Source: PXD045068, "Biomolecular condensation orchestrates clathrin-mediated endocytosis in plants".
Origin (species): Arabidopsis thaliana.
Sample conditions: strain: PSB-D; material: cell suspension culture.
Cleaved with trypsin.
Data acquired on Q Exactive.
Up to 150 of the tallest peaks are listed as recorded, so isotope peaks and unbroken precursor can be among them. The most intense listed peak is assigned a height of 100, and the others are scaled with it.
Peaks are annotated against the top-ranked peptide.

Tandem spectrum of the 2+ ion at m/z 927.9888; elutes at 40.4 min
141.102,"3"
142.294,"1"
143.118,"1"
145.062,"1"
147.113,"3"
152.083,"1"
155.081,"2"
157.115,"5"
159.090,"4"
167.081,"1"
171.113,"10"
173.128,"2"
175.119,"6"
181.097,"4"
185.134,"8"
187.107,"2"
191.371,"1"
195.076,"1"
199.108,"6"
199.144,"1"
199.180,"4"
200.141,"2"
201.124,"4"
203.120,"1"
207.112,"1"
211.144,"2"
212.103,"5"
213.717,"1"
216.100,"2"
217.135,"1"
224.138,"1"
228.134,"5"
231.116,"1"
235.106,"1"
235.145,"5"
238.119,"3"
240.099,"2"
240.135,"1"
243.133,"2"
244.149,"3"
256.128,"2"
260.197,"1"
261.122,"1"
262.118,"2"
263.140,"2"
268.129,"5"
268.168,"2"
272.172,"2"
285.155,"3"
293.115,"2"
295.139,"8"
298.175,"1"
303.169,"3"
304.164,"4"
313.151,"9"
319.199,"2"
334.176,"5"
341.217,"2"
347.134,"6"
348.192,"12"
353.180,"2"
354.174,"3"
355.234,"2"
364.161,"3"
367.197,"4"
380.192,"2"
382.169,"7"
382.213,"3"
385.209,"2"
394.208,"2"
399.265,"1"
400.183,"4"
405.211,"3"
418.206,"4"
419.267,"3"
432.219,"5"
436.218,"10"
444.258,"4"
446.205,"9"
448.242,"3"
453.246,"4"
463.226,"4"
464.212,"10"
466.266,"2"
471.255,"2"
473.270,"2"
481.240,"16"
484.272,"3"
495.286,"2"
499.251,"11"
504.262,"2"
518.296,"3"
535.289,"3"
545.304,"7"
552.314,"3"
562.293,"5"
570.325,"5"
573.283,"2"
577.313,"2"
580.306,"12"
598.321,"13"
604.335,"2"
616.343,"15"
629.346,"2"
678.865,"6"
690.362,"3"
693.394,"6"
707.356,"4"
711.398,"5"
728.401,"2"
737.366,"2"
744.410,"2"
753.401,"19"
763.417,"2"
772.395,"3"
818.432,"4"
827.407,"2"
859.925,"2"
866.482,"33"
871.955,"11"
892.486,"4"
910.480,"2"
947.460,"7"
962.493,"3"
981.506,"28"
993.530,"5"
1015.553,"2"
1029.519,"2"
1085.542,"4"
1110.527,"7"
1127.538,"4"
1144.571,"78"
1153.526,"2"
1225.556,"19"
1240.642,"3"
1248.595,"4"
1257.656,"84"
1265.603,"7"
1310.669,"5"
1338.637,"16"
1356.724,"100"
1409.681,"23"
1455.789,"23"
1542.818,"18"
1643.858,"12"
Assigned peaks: 175.119 (y1); 304.164 (y2); 432.219 (y3); 545.304 (y4); 616.343 (y5); 753.401 (y6); 866.482 (y7); 981.506 (y8); 1144.571 (y9); 1257.656 (y10); 1356.724 (y11); 678.865 (y11^2); 1455.789 (y12); 728.401 (y12^2); 1542.818 (y13); 1643.858 (y14); 212.103 (b3); 313.151 (b4); 400.183 (b5); 499.251 (b6); 598.321 (b7); 711.398 (b8); 1310.669 (b13); 1127.538 (y9-NH3); 1240.642 (y10-NH3); 295.139 (b4-H2O); 382.169 (b5-H2O); 481.240 (b6-H2O); 580.306 (b7-H2O); 693.394 (b8-H2O); 285.155 (a4); 471.255 (a6); 570.325 (a7); 155.081 (GP internal); 171.113 (PT-CO internal); 181.097 (PT-H2O internal); 187.107 (SV internal); 199.108 (PT internal); 199.144 (VV internal); 238.119 (GPT-H2O internal); 256.128 (GPT internal); 385.209 (PTSV internal)
Shortlist:
  GGPTSVVIYDIHALQER, 0.99
PTMs: none; Elemental formula: C82H131N23O26; Calculated mass: 1853.9636 Da; Precursor error: -0.3 ppm; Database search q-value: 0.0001; Order not shown by the fragments: G1-P3